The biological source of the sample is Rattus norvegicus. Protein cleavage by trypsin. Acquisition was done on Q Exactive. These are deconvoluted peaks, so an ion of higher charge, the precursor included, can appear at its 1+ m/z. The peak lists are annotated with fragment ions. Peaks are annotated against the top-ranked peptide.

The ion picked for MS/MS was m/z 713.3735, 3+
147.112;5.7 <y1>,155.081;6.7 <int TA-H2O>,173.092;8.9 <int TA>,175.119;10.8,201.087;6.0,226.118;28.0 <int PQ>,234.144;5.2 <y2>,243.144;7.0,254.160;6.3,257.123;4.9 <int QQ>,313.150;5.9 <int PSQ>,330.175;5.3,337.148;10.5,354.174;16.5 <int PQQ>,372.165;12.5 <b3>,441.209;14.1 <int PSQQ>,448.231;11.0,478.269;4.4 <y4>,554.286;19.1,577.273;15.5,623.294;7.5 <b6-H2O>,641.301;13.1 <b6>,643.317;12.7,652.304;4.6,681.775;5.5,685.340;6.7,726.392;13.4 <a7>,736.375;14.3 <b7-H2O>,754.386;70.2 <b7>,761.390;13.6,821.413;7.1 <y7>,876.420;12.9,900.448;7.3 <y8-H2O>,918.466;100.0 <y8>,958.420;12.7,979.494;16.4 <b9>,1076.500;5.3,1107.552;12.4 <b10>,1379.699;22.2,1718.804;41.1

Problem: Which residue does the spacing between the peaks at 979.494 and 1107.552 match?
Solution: The gap is 128.058, which matches glutamine (Q), residue mass 128.059.

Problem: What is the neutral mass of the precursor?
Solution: Take the m/z, subtract 1.00728, multiply what remains by 3, and you get 2137.099 Da.

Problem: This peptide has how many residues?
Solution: 19 amino acid residues.

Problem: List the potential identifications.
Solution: FSHPTALPQQIPSQQLMSK (confidence 0.99)

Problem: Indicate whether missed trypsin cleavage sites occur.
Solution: No missed cleavages.